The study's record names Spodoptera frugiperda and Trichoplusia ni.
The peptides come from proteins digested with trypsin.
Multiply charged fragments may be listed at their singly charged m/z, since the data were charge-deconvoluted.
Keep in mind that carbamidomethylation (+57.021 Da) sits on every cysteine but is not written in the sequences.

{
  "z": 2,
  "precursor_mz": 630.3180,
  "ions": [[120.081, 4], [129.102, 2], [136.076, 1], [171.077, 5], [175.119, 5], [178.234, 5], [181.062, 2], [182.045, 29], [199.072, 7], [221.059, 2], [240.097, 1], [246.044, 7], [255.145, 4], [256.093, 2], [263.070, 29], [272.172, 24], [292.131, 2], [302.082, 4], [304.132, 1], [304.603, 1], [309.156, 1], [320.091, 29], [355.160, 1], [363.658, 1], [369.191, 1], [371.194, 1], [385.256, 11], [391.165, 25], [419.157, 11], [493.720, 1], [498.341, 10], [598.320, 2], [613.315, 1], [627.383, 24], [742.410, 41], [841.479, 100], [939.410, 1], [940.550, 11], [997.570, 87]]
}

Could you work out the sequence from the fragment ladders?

The precursor ion (m/z 630.3180, charge 2+) has a neutral mass of 1258.621 Da.

The y ions, taken from the C-terminus, build up from water plus a proton (19.018):
y1 175.119: +156.101 = R
y2 272.172: +97.053 = P
y3 385.256: +113.084 = L/I
y4 498.341: +113.085 = L/I
y5 627.383: +129.042 = E
y6 742.410: +115.027 = D
y7 841.479: +99.069 = V
y8 940.550: +99.071 = V
y9 997.570: +57.020 = G
From the end of the y ladder to the whole peptide (MH+): 262.06 = perhaps D + M(+15.99) (order unknown)

From the N-terminus, the b series, with one proton (1.007) as its origin:
b2 263.070: +262.063 = perhaps D + M(+15.99), or M + M (order unknown)
b3 320.091: +57.021 = G
b4 419.157: +99.066 = V

These singly charged ions give only part of the sequence: <gap 262.063>GVVDELLPR. Any L could be I.

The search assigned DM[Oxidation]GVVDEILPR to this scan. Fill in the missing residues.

262.063 = DM[Oxidation] (calculated 262.062)
The whole peptide comes to 1258.623 Da, against 1258.621 measured.

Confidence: confident
Assigned peaks: 175.119 (y1), 272.172 (y2), 385.256 (y3), 498.341 (y4), 627.383 (y5), 742.410 (y6), 841.479 (y7), 940.550 (y8), 997.570 (y9), 263.070 (b2), 320.091 (b3), 419.157 (b4), 255.145 (y2-NH3), 199.072 (b2-CH4SO), 256.093 (b3-CH4SO), 302.082 (b3-H2O), 355.160 (b4-CH4SO), 391.165 (a4), 598.320 (parent-CH4SO 2+), 304.132 (int M[Oxidation]GV), 371.194 (int GVVD)